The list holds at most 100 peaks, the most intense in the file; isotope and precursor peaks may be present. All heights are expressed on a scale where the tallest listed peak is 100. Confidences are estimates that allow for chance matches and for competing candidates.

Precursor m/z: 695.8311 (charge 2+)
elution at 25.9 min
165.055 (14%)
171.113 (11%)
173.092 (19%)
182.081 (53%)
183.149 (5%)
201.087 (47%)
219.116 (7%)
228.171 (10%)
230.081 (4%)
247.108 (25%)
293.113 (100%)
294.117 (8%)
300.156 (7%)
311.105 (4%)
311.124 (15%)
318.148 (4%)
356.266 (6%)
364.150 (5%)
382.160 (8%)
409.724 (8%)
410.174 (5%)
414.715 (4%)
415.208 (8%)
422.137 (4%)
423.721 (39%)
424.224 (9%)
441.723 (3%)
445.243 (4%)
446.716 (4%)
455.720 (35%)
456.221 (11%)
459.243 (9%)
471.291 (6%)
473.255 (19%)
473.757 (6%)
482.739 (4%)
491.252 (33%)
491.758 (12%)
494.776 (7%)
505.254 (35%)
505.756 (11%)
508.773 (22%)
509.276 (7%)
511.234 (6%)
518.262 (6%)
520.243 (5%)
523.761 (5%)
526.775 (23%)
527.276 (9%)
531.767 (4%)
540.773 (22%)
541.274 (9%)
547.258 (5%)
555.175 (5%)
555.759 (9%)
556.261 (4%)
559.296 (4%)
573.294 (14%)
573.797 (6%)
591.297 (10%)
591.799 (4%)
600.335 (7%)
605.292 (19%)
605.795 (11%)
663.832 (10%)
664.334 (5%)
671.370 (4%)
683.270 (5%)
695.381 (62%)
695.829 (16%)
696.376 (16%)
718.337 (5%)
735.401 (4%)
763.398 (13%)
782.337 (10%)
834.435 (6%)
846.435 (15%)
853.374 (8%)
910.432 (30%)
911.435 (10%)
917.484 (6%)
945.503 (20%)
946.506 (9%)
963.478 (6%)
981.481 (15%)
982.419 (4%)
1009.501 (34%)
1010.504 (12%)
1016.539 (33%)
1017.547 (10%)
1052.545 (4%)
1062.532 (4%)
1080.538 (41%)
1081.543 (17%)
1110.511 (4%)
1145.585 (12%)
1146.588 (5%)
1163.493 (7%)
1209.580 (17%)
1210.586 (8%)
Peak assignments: {"182.08": "y1 +Y", "311.12": "y2 +E", "382.16": "y3 +A", "1163.49": "y9", "228.17": "b2 +KV", "356.27": "b3 +K", "471.29": "b4 +D", "600.34": "b5 +E", "763.40": "b6 +Y", "910.43": "b7 +M(ox)", "455.72": "b7++", "1009.50": "b8 +V", "505.25": "b8++", "1080.54": "b9 +A", "540.77": "b9++", "1209.58": "b10 +E", "605.29": "b10++", "293.11": "y2-H2O", "364.15": "y3-H2O", "846.44": "b7-CH4SO", "446.72": "b7-H2O++", "945.50": "b8-CH4SO", "1016.54": "b9-CH4SO", "1062.53": "b9-H2O", "531.77": "b9-H2O++", "1145.59": "b10-CH4SO", "735.40": "a6", "1052.55": "a9", "663.83": "precursor-CH4SO++", "695.83": "precursor++", "171.11": "VA internal", "173.09": "AE-CO internal", "201.09": "AE internal", "300.16": "VAE internal", "311.11": "YM(ox) internal", "318.15": "M(ox)VA internal", "410.17": "YM(ox)V internal", "555.18": "DEYM(ox) internal", "294.12": "y2-H2O 13C", "456.22": "b7++ 13C", "505.76": "b8++ 13C", "541.27": "b9++ 13C", "605.80": "b10++ 13C", "664.33": "precursor-CH4SO++ 13C", "911.44": "b7 13C", "946.51": "b8-CH4SO 13C", "1010.50": "b8 13C", "1017.55": "b9-CH4SO 13C", "1081.54": "b9 13C", "1146.59": "b10-CH4SO 13C", "1210.59": "b10 13C"}
Rank 1: KVKDEYM(ox)VAEY, 99%
Chemical formula: C62H95N13O21S
Theoretical neutral mass: 1389.6486 Da
Bond coverage: 9 of 10
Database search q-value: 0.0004
Taxon: Homo sapiens
Precursor neutral mass: 1389.648 Da
Order taken from the database: K1-V2

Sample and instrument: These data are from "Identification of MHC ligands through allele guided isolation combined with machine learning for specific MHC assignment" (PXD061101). Organism of origin: Homo sapiens. Sample details: strain: LP-1; material: cell line MHC class I immunopeptides; extract: sequential acetonitrile elution (mix). These peptides were analyzed without prior protease digestion. Which instrument and fragmentation? Q Exactive and HCD.